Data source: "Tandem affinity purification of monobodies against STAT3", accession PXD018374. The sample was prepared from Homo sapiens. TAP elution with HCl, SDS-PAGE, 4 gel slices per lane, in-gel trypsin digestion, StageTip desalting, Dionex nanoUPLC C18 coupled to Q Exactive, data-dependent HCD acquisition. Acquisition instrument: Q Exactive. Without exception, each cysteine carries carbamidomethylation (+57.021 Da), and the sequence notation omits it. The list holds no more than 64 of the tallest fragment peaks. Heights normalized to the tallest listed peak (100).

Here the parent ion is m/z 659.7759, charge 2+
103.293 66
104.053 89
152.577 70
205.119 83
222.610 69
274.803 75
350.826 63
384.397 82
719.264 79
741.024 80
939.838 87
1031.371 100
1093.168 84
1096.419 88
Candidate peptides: unknown
Observed mass: 1317.537 Da